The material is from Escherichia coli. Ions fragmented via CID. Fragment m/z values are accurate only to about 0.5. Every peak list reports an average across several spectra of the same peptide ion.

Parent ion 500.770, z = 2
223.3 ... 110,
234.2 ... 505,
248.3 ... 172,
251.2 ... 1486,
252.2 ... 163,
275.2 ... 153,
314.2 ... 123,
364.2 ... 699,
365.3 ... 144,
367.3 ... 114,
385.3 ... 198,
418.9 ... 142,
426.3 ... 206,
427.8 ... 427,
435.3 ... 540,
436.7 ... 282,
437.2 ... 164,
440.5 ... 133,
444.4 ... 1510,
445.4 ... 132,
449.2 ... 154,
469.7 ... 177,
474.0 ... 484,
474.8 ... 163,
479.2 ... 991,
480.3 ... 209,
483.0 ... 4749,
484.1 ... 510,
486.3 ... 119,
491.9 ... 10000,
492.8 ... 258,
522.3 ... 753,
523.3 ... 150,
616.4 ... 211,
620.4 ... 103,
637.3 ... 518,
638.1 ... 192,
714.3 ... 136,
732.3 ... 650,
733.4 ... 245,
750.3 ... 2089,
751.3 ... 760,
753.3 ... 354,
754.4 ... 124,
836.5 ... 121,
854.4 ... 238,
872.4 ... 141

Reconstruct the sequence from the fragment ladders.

The precursor ion at m/z 500.770 carries charge 2+, so its neutral mass is 999.525 Da.

y series, C-terminal end first, starting from the mass of water plus a proton (19.018):
y? 522.3: +503.3 = residues left unassigned
y? 637.3: +115.0 = D
y? 750.3: +113.0 = L/I
From the end of the y ladder to the whole peptide (MH+): 250.2 = possibly C + F, or C + M(+15.99), or H + L/I, or S + Y

b series, read from the N-terminus, beginning at a proton (1.007):
b2 251.2: +250.2 = possibly C + F, or C + M(+15.99), or H + L/I, or S + Y
b3 364.2: +113.0 = L/I
b4 479.2: +115.0 = D
b5 616.4: +137.2 = H
b6 753.3: +136.9 = H
b7 854.4: +101.1 = T
End of the b ladder to MH+ - H2O: 128.1 = K/Q

The steps fix [250.2]LDHHT(K/Q), where a mass stands for residues that they leave open. L = Leu or Ile.

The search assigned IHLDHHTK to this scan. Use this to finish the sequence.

250.2 = IH (calculated 250.143)
Peptide mass: 999.525 Da (calculated).

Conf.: 99%
Peak assignments: b(2) (251.2), b(3) (364.2), b(3) isotope (365.3), y(7)++ (444.4), b(4) (479.2), b(4) isotope (480.3), precursor-H2O++ (491.9), y(4) (522.3), y(4) isotope (523.3), b(5) (616.4), y(5) (637.3), y(6)-H2O (732.3), y(6) (750.3), y(6) isotope (751.3), b(6) (753.3), b(6) isotope (754.4), b(7) (854.4)